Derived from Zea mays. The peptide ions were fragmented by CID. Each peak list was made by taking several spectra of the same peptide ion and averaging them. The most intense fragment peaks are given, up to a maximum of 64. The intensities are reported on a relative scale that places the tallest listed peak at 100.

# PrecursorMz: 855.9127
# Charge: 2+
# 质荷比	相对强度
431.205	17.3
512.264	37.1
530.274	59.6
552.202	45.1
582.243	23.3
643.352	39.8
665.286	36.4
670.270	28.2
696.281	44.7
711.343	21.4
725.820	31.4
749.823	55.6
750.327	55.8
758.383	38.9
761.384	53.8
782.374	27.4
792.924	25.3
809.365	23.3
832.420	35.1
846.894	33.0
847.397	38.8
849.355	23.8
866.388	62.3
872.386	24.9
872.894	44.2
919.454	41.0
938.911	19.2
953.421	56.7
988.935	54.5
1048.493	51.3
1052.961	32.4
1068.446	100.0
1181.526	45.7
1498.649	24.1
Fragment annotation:
ion	m/z
internal-TSEI	431.21
b5-H2O	512.26
b5	530.27
y4	582.24
b6	643.35
y5	696.28
y13++	749.82
y13++ 13C	750.33
b7	758.38
y6	809.37
p-H2O++	846.89
p-NH3++	847.40
y7-NH3	849.36
y7	866.39
y8	953.42
y9	1068.45
y10	1181.53
y13	1498.65
Suggested sequence: IVTSEIDSGLNDEYR, 0.99
Calculated monoisotopic mass: 1709.8108 Da; Matched intensity: 58%; Bond coverage: 8 of 14; Order not fixed by the main ion series: I1-V2, T3-E5, D12-R15